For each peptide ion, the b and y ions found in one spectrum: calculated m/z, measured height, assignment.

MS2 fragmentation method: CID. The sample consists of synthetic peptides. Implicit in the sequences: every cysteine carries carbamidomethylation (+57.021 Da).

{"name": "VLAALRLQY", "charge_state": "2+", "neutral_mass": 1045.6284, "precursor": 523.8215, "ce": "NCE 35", "mz": [182.081,213.160,284.197,310.140,312.713,346.708,355.234,369.255,417.745,423.224,433.285,468.318,474.287,579.325,624.419,692.409,737.503,763.446,834.483,865.562,947.567], "i": [0.15,0.33,0.17,0.07,0.01,0.01,0.15,0.03,0.09,0.12,0.66,0.15,0.05,0.25,0.17,0.34,0.16,0.26,1.00,0.43,0.02], "annotation": ["y1","b2","b3","y2","b6 2+","y5 2+","b4","b7 2+","y7 2+","y3","b8 2+","b5","y8 2+","y4","b6","y5","b7","y6","y7","b8","y8"]}

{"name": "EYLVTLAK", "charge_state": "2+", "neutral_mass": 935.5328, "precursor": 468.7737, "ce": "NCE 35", "mz": [147.113,218.150,266.179,293.113,322.721,331.234,404.252,406.197,432.282,505.266,531.350,606.313,644.434,719.397,790.435,807.497], "i": [0.01,0.04,0.01,0.01,0.02,0.09,0.01,0.01,1.00,0.01,0.12,0.01,0.06,0.01,0.01,0.01], "annotation": ["y1","y2","y5 2+","b2","y6 2+","y3","y7 2+","b3","y4","b4","y5","b5","y6","b6","b7","y7"]}

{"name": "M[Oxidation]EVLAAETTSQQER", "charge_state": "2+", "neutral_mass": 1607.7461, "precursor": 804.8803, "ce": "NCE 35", "mz": [277.085,304.162,376.154,425.207,432.220,489.238,489.728,525.247,560.275,560.279,617.307,631.312,647.311,666.841,731.363,748.358,760.355,849.406,861.402,962.450,978.449,1049.482,1049.486,1120.523,1177.541,1233.607,1305.599,1332.675,1434.642,1461.718], "i": [0.11,0.06,0.50,0.03,0.20,0.19,0.19,0.01,0.46,0.46,0.01,0.25,0.56,0.03,0.03,0.41,0.34,0.70,0.17,0.15,0.80,1.00,1.00,0.78,0.10,0.52,0.08,0.10,0.09,0.01], "annotation": ["b2","y2","b3","y7 2+","y3","b4","y8 2+","y9 2+","b5","y4","y11 2+","b6","y5","y12 2+","y13 2+","y6","b7","y7","b8","b9","y8","b10","y9","y10","b11","y11","b12","y12","b13","y13"]}

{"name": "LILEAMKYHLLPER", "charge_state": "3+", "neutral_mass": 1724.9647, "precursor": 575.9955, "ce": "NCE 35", "mz": [175.119,201.111,227.175,257.653,304.162,314.195,340.259,382.724,400.241,401.214,464.256,469.302,481.773,514.298,528.303,540.339,550.302,593.824,606.844,627.382,629.342,663.386,671.380,693.864,711.913,750.406,764.441,776.434,799.475,806.948,927.505,962.538,1055.600,1099.597,1186.640,1212.681,1325.765], "i": [0.02,0.01,0.08,0.01,0.01,0.01,0.02,0.01,0.01,0.10,0.02,0.02,0.01,0.09,0.03,0.02,0.09,0.07,0.05,0.07,0.17,0.05,0.01,0.23,0.01,1.00,0.02,0.08,0.03,0.05,0.01,0.01,0.01,0.03,0.01,0.01,0.01], "annotation": ["y1","y3 2+","b2","y4 2+","y2","y5 2+","b3","y6 2+","b7 2+","y3","y7 2+","b4","b8 2+","y4","y8 2+","b5","b9 2+","y9 2+","b10 2+","y5","y10 2+","b11 2+","b6","y11 2+","b12 2+","y12 2+","y6","b13 2+","b7","y13 2+","y7","b8","y8","b9","y9","b10","b11"]}

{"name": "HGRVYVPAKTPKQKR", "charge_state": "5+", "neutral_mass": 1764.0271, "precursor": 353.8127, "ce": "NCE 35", "mz": [150.757,152.111,175.119,176.098,187.127,195.088,205.112,216.140,219.478,253.161,270.485,280.187,294.164,295.859,303.214,307.164,319.538,328.714,336.863,356.698,370.545,379.238,402.896,405.224,431.272,440.743,443.285,445.595,450.257,472.289,478.804,488.281,504.791,524.323,527.330,543.330,555.314,559.367,576.864,603.841,613.320,656.420,658.396,712.389,757.468,814.491,880.479], "i": [0.04,0.01,0.23,0.06,0.01,0.02,0.01,0.05,0.04,0.17,0.03,0.08,0.01,0.04,0.23,0.28,0.03,1.00,0.07,0.38,0.58,0.59,0.15,0.29,0.32,0.53,0.20,0.49,0.06,0.01,0.09,0.04,0.29,0.04,0.16,0.01,0.05,0.05,0.02,0.01,0.06,0.08,0.01,0.26,0.01,0.01,0.02], "annotation": ["b4 3+","y2 2+","y1","b3 2+","y4 3+","b2","b5 3+","y3 2+","y5 3+","y6 3+","b7 3+","y4 2+","b8 3+","y7 3+","y2","b5 2+","y8 3+","y5 2+","b9 3+","b6 2+","b10 3+","y6 2+","b11 3+","b7 2+","y3","b8 2+","y7 2+","b12 3+","b4","y12 3+","y8 2+","b13 3+","b9 2+","y13 3+","y9 2+","y14 3+","b10 2+","y4","y10 2+","b11 2+","b5","y5","y11 2+","b6","y6","y14 2+","b8"]}

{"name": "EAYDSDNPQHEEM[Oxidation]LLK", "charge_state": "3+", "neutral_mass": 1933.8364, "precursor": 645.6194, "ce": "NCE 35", "mz": [187.144,201.087,260.197,325.183,364.150,373.281,389.704,458.234,479.177,520.316,522.263,566.209,570.790,579.228,627.811,649.359,681.236,685.324,708.271,728.840,778.401,781.789,786.354,795.279,838.331,867.886,892.332,894.873,903.404,915.460,1020.391,1043.519,1140.572,1157.449,1254.615], "i": [0.01,0.01,0.01,0.01,0.01,0.01,0.01,0.07,0.06,0.03,0.02,0.07,0.75,0.72,0.91,0.01,0.02,0.53,0.05,1.00,0.10,0.03,0.99,0.14,0.02,0.32,0.09,0.05,0.02,0.01,0.07,0.02,0.01,0.01,0.01], "annotation": ["y3 2+","b2","y2","y5 2+","b3","y3","y6 2+","y7 2+","b4","y4","y8 2+","b5","y9 2+","b10 2+","y10 2+","y5","b6","y11 2+","b12 2+","y12 2+","y6","b13 2+","y13 2+","b7","b14 2+","y14 2+","b8","b15 2+","y15 2+","y7","b9","y8","y9","b10","y10"]}

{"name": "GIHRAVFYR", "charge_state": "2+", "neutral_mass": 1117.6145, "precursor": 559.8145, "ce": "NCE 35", "mz": [171.113,175.119,268.159,308.172,328.182,338.182,391.227,406.232,464.273,472.759,474.762,485.251,531.304,535.310,584.319,634.378,655.356,781.447,811.457,944.510,948.516], "i": [0.04,0.34,0.03,0.19,0.03,0.12,0.16,0.18,0.27,0.15,0.29,0.33,0.39,0.26,0.23,0.42,0.88,0.54,0.04,1.00,0.07], "annotation": ["b2","y1","b5 2+","b3","y5 2+","y2","b7 2+","y6 2+","b4","b8 2+","y7 2+","y3","y8 2+","b5","y4","b6","y5","b7","y6","b8","y7"]}

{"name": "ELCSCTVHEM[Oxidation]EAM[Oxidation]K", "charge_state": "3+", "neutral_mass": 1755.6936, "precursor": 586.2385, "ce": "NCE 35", "mz": [183.096,243.134,294.148,321.135,365.185,403.165,454.186,490.197,494.205,494.228,503.720,554.244,558.726,632.244,634.259,641.263,650.227,677.775,696.765,732.284,751.275,757.791,770.306,805.801,814.333,850.343,907.365,1006.433,1107.481,1116.445,1392.523], "i": [0.01,0.02,0.02,0.01,0.01,0.02,0.16,0.01,0.01,0.01,0.13,0.35,0.04,0.02,0.34,0.01,0.01,1.00,0.01,0.01,0.01,0.43,0.02,0.01,0.04,0.01,0.01,0.01,0.01,0.01,0.01], "annotation": ["y3 2+","b2","y2","y5 2+","y3","b3","y7 2+","b4","b8 2+","y4","y8 2+","y9 2+","b9 2+","b10 2+","y10 2+","y5","b5","y11 2+","b11 2+","b12 2+","b6","y12 2+","y6","b13 2+","y13 2+","b7","y7","y8","y9","b9","b11"]}